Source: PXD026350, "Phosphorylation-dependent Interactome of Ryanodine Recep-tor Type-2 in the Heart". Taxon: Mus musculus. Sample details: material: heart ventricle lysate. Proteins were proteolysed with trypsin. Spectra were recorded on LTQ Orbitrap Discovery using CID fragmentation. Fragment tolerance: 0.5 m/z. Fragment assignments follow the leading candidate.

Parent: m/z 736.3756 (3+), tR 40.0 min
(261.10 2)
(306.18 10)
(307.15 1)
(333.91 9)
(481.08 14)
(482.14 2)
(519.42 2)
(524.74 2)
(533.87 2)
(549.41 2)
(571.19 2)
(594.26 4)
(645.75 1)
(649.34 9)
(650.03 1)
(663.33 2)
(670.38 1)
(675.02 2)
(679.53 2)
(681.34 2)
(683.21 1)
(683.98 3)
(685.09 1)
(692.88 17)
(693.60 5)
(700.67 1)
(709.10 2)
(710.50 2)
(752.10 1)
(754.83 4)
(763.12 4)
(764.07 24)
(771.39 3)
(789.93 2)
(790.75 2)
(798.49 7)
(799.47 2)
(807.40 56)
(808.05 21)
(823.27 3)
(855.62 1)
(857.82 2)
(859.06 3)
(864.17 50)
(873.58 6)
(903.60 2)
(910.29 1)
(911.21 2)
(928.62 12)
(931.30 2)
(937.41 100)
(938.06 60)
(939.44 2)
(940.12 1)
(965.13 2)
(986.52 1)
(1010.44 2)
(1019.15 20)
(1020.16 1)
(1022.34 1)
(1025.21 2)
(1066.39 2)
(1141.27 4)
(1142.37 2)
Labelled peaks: y2 (261.10) | a2 (306.18) | b2 (333.91) | b3 (481.08) | b3 iso1 (482.14) | b4 (594.26) | y12++ (649.34) | y13++ (692.88) | y15-H2O++ (754.83) | y15++ (764.07) | y8 (771.39) | y16++ (807.40) | b7 (823.27) | y17++ (864.17) | y18-H2O++ or y18-NH3++ (928.62) | y18++ (937.41) | y19++ (1019.15) | b9 (1066.39) | y11 (1141.27) | y11 iso1 (1142.37)
Potential peptides:
1. [Carbamidomethyl]-LYFLSAASRPLC[Carbamidomethyl]TGGHASNK, probability 90%
Chemical formula: C96H151N29O29S
Monoisotopic mass: 2206.0953 Da
Intensity explained: 67%
Bonds covered: 10 of 19
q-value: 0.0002
Protein match: Ryanodine receptor 2 (Ryr2, E9Q401)
Species: Mus musculus